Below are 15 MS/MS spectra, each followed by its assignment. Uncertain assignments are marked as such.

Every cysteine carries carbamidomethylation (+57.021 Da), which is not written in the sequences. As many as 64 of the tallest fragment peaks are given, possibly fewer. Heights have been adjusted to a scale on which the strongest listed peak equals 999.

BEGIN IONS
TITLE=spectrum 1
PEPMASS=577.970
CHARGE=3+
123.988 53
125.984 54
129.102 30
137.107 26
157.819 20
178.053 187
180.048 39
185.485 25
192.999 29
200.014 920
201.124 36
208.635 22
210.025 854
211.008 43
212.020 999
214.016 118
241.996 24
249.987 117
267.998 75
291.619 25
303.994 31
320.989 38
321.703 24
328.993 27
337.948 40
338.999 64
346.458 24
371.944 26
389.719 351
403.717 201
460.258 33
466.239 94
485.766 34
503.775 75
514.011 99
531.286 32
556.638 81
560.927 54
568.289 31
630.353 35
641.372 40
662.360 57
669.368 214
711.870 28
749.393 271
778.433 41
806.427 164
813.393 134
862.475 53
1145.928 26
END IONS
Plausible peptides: unidentified

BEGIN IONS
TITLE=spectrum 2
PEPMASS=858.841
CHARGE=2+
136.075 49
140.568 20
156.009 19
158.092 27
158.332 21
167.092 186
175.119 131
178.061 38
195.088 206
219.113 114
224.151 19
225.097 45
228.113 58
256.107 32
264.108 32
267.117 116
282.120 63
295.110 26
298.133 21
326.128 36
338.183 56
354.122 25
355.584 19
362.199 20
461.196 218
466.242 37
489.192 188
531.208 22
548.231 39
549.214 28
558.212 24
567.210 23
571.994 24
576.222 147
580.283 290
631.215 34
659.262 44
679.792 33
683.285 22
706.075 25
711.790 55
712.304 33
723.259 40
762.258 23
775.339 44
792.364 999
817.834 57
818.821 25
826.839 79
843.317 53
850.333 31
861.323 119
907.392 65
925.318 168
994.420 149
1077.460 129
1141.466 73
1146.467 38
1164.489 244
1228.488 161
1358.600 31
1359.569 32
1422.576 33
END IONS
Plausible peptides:
1. YMGHSM(+15.99)SDPDNQYR | very strong, 99%
Elemental formula: C70H101N21O26S2; Share of listed intensity explained: 84%
Peak assignments:
- 175.12: y1 +R
- 338.18: y2 +Y
- 466.24: y3 +Q
- 580.28: y4 +N
- 792.36: y6 +PD
- 907.39: y7 +D
- 994.42: y8 +S
- 1141.47: y9 +M(+15.99)
- 1228.49: y10 +S
- 683.29: y11++ +H
- 1422.58: y12 +G
- 711.79: y12++
- 295.11: b2 +YM
- 489.19: b4 +GH
- 576.22: b5 +S
- 723.26: b6 +M(+15.99)
- 925.32: b8 +SD
- 158.09: y1-NH3
- 775.34: y6-NH3
- 1077.46: y9-CH4SO
- 1164.49: y10-CH4SO
- 679.79: y12-CH4SO++
- 558.21: b5-H2O
- 659.26: b6-CH4SO
- 861.32: b8-CH4SO
- 267.12: a2
- 461.20: a4
- 548.23: a5
- 826.84: prec-CH4SO++
- 850.33: prec-NH3++
- 167.09: int(GH-CO)
- 195.09: int(GH)
- 225.10: int(HS)
- 264.11: int(GHS-H2O)
- 282.12: int(GHS)
- 326.13: int(MGH)
- 136.08: Imm-Y
- 712.30: y12++ isotope

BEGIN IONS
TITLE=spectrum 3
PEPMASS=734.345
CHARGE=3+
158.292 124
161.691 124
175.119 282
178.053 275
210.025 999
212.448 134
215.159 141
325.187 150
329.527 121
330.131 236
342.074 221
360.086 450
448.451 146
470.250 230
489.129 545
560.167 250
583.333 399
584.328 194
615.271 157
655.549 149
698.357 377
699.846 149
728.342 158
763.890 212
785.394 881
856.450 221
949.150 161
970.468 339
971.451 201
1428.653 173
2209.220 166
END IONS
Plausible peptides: unassigned

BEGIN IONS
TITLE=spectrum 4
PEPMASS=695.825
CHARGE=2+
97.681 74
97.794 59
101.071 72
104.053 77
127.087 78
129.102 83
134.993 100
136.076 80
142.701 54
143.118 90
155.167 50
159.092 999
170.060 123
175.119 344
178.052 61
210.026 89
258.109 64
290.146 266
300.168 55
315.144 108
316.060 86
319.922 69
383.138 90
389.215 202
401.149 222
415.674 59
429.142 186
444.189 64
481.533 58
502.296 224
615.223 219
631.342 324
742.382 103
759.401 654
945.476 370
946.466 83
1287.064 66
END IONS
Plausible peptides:
1. CDGLWQELVDR | very strong, 99%
Elemental formula: C59H91N17O20S; Share of listed intensity explained: 64%
Peak assignments:
- 175.12: y1 +R
- 290.15: y2 +D
- 389.22: y3 +V
- 502.30: y4 +L
- 631.34: y5 +E
- 759.40: y6 +Q
- 945.48: y7 +W
- 258.11: int(QE)
- 300.17: int(LW)
- 315.14: int(WQ)
- 444.19: int(WQE)
- 101.07: Imm-Q
- 159.09: Imm-W
- 946.47: y7 isotope

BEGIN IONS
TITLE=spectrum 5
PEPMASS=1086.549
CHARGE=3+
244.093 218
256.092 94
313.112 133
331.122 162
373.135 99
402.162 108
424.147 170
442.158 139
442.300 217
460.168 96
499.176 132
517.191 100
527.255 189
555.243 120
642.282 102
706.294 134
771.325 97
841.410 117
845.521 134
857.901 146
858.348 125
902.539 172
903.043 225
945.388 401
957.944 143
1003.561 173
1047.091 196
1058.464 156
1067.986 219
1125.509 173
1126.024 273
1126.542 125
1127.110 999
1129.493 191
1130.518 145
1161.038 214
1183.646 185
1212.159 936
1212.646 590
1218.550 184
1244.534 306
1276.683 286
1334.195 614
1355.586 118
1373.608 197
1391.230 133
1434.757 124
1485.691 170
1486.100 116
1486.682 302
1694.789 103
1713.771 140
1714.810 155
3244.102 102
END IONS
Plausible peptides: none found

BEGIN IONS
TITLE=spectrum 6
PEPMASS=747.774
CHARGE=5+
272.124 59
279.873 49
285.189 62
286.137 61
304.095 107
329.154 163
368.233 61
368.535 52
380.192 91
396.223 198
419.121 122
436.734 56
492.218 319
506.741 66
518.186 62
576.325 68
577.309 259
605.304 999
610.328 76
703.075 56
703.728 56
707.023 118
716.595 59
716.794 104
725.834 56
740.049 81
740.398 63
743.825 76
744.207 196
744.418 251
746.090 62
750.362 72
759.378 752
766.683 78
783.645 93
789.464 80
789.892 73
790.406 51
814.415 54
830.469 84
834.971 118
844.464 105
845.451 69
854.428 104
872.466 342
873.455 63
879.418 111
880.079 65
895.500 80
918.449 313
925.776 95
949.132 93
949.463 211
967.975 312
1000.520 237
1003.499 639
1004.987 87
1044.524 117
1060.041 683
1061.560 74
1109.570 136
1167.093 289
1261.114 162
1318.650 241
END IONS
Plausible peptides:
1. RGDYIPGLQVDGMDVLAVQEGTRWAKEWCLSGK | very strong, 99%
Elemental formula: C164H256N46O50S2; Share of listed intensity explained: 72%
Peak assignments:
- 750.36: y6
- 879.42: y7 +E
- 789.89: y13++
- 854.43: y14++ +E
- 918.45: y15++ +Q
- 967.98: y16++ +V
- 1003.50: y17++ +A
- 1060.04: y18++ +L
- 707.02: y18+++
- 1109.57: y19++ +V
- 740.05: y19+++
- 1167.09: y20++ +D
- 1261.11: y22++ +GM
- 1318.65: y23++ +D
- 329.15: b3 +RGD
- 492.22: b4 +Y
- 605.30: b5 +I
- 759.38: b7 +PG
- 380.19: b7++
- 872.47: b8 +L
- 436.73: b8++
- 1000.52: b9 +Q
- 577.31: a5
- 844.46: a8
- 272.12: int(VDG)
- 304.10: int(DGM)
- 396.22: int(PGLQ)
- 419.12: int(DGMD)
- 610.33: int(PGLQVD)
- 790.41: y13++ isotope
- 873.46: b8 isotope

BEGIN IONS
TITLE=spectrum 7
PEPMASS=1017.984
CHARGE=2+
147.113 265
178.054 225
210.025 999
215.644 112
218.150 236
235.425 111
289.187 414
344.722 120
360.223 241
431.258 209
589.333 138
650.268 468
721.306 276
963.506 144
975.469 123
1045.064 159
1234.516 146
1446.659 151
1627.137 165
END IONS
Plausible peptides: unassigned

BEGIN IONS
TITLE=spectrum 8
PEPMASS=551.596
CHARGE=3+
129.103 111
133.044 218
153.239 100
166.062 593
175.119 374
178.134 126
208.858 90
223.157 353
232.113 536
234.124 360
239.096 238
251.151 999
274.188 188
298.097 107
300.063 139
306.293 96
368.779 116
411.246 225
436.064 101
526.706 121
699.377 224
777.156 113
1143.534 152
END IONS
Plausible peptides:
1. LHCVDNTNCKHVR | very strong, 99%
Elemental formula: C66H109N25O21S2; Share of listed intensity explained: 50%
Peak assignments:
- 175.12: y1 +R
- 274.19: y2 +V
- 411.25: y3 +H
- 699.38: y5 +CK
- 1143.53: y9
- 251.15: b2 +LH
- 223.16: a2
- 298.10: int(HC)
- 133.04: Imm-C(cam)

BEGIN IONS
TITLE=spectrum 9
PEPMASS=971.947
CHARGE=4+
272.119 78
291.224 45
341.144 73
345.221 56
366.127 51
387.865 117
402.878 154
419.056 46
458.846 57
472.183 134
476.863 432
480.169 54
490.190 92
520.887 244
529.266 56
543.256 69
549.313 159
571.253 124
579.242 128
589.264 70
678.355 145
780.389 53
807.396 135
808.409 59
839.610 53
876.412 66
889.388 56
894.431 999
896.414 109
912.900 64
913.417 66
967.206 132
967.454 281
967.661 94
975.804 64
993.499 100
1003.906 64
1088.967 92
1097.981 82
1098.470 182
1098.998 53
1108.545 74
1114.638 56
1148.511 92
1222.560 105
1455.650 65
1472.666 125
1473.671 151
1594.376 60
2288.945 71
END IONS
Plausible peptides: no reliable match

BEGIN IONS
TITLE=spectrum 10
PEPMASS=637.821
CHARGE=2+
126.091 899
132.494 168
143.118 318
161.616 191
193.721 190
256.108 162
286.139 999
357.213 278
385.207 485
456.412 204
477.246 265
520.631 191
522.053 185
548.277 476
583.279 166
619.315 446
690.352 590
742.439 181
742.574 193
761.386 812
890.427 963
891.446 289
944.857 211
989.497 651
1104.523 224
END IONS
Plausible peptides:
1. K(+42.01)DVEAAAASGSAR | strong, 95%
Elemental formula: C51H87N17O21; Share of listed intensity explained: 73%
Peak assignments:
- 548.28: y6
- 619.32: y7 +A
- 690.35: y8 +A
- 761.39: y9 +A
- 890.43: y10 +E
- 989.50: y11 +V
- 1104.52: y12 +D
- 286.14: b2 +K(+42.01)D
- 385.21: b3 +V
- 143.12: a1
- 357.21: a3
- 126.09: Imm-K(ac)-NH3

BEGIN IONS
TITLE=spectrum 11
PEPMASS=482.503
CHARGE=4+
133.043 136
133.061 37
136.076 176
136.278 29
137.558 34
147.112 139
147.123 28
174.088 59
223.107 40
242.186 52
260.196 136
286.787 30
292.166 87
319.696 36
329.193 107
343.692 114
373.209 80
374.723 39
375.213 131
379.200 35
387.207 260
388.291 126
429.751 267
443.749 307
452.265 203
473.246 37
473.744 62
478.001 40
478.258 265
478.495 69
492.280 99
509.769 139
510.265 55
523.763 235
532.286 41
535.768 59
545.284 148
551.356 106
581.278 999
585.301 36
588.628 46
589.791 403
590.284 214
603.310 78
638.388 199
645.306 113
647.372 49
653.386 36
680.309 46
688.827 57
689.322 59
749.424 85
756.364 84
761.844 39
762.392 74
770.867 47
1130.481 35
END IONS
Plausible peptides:
1. IRRMESLCDQSYKLK | very strong, 99%
Elemental formula: C81H139N25O25S2; Share of listed intensity explained: 57%
Peak assignments:
- 147.11: y1 +K
- 260.20: y2 +L
- 388.29: y3 +K
- 551.36: y4 +Y
- 638.39: y5 +S
- 319.70: y5++
- 343.69: b5++
- 387.21: b6++ +S
- 443.75: b7++ +L
- 523.76: b8++ +C
- 581.28: b9++ +D
- 645.31: b10++ +Q
- 688.83: b11++ +S
- 242.19: y2-H2O
- 749.42: y6-NH3
- 374.72: y6-H2O++
- 375.21: y6-NH3++
- 680.31: b11-NH3++
- 761.84: b12-NH3++
- 478.00: prec-H2O++++
- 292.17: int(YK)
- 379.20: int(SYK)
- 492.28: int(SYKL)
- 133.04: Imm-C(cam)
- 136.08: Imm-Y
- 689.32: b11++ isotope

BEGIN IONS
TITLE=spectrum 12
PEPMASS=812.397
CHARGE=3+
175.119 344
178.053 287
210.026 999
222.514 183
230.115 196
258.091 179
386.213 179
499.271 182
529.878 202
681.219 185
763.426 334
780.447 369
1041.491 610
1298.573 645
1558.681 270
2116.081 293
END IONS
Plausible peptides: unknown

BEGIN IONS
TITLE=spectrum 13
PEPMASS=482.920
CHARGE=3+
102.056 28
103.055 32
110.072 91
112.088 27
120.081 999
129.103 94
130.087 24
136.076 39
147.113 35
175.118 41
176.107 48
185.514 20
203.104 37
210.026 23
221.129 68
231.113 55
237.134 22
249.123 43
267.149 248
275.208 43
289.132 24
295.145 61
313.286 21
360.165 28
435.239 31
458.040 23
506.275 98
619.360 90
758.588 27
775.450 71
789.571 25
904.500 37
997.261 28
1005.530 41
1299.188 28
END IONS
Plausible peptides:
1. FFFTEGVIACKK | very strong, 99%
Elemental formula: C69H103N15O17S; Share of listed intensity explained: 80%
Peak assignments:
- 147.11: y1 +K
- 275.21: y2 +K
- 435.24: y3 +C
- 506.28: y4 +A
- 619.36: y5 +I
- 775.45: y7 +GV
- 904.50: y8 +E
- 1005.53: y9 +T
- 295.15: b2 +FF
- 129.10: y1-H2O
- 130.09: y1-NH3
- 267.15: a2
- 221.13: int(FT-CO)
- 231.11: int(FT-H2O)
- 249.12: int(FT)
- 289.13: int(CK)
- 360.17: int(ACK)
- 102.06: Imm-E
- 120.08: Imm-F

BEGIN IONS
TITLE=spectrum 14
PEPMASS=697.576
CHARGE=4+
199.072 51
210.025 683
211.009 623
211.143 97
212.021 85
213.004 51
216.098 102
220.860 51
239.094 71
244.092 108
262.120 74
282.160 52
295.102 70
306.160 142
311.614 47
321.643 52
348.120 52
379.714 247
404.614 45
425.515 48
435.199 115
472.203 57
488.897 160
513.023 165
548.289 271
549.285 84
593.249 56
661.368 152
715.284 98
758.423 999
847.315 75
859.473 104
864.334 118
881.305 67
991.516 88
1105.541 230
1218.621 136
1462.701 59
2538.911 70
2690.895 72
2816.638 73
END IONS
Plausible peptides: unknown

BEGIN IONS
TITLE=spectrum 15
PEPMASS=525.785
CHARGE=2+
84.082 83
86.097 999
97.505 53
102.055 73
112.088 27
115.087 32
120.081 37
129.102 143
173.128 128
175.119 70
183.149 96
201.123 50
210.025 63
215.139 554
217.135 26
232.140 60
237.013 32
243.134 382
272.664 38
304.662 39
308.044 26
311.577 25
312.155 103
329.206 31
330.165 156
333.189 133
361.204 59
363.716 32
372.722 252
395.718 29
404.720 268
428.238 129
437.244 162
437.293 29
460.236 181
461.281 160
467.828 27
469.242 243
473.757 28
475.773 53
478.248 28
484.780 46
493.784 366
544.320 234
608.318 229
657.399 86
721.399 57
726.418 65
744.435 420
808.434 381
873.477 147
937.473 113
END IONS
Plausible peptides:
1. IESIM(+15.99)KTGR | very strong, 99%
Elemental formula: C43H79N13O15S; Share of listed intensity explained: 87%
Peak assignments:
- 175.12: y1 +R
- 232.14: y2 +G
- 333.19: y3 +T
- 461.28: y4 +K
- 608.32: y5 +M(+15.99)
- 304.66: y5++
- 721.40: y6 +I
- 361.20: y6++
- 808.43: y7 +S
- 404.72: y7++
- 937.47: y8 +E
- 469.24: y8++
- 243.13: b2 +IE
- 330.17: b3 +S
- 544.32: y5-CH4SO
- 272.66: y5-CH4SO++
- 657.40: y6-CH4SO
- 329.21: y6-CH4SO++
- 744.44: y7-CH4SO
- 372.72: y7-CH4SO++
- 395.72: y7-H2O++
- 873.48: y8-CH4SO
- 437.24: y8-CH4SO++
- 460.24: y8-H2O++
- 312.16: b3-H2O
- 215.14: a2
- 493.78: prec-CH4SO++
- 173.13: int(SI-CO)
- 201.12: int(SI)
- 84.08: Imm-K-NH3
- 86.10: Imm-L/I
- 102.06: Imm-E
- 112.09: Imm-R-NH3

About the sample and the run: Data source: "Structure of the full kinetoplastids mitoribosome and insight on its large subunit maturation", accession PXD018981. Species listed for the study: Leishmania tarentolae and Trypanosoma cruzi cruzi. Acquired on Q Exactive.